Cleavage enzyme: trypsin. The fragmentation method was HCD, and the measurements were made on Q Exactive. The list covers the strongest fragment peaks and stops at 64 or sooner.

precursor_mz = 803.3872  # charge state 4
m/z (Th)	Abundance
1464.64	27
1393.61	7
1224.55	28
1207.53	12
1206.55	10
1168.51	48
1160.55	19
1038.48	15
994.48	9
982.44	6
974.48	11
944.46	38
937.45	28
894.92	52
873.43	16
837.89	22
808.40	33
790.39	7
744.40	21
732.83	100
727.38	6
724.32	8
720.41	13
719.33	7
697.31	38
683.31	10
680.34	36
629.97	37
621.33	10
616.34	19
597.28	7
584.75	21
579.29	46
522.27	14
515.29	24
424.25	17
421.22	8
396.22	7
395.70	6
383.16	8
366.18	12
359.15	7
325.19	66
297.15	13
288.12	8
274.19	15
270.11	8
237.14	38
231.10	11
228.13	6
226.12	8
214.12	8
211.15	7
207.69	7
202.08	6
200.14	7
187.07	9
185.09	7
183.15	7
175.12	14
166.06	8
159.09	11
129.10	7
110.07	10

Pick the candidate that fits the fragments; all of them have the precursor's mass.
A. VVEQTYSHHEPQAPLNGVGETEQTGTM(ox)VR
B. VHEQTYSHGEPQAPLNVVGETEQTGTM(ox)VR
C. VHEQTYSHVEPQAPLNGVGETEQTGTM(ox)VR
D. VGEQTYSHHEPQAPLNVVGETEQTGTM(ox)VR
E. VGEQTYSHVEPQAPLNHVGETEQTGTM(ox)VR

The peptide is VHEQTYSHGEPQAPLNVVGETEQTGTM(ox)VR (B). Count of matched b and y ions: 12 for A, 23 for B, 15 for C, 20 for D and 12 for E.

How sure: 99%
What each peak is:
- 732.83: b13++
- 325.19: int PLN
- 894.92: b16++
- 1168.51: b10+
- 579.29: y5+
- 237.14: b2+
- 944.46: b17++
- 697.31: b12++
- 629.97: b17+++
- 680.34: y6+
- 808.40: y7+
- 1224.55: y11+
- 937.45: y8+
- 1464.64: b13+
- 515.29: y5-CH4SO+
- 837.89: b15++
- 584.75: b10++
- 744.40: y7-CH4SO+
- 616.34: y6-CH4SO+
- 1160.55: y11-CH4SO+
- 424.25: int PLNV
- 274.19: y2+
- 1038.48: y9+
- 522.27: y4+
- 175.12: y1+
- 297.15: int PQA
- 366.18: b3+
- 1207.53: y11-NH3+
- 231.10: int ET
- 110.07: H immonium
- 621.33: int PQAPLN
- 1206.55: y11-H2O+
- 187.07: int GE
- 421.22: y3+
- 270.11: int GET-H2O
- 724.32: b13-NH3++
- 214.12: int NV
- 288.12: int GET
- 226.12: int PQ
- 200.14: int LN-CO
- 183.15: int PL-CO
- 396.22: int APLN
- 359.15: int EQT
- 790.39: y7-H2O+
- 1393.61: b12+
- 211.15: int PL
- 982.44: b8+
- 395.70: y7-H2O++
- 228.13: int LN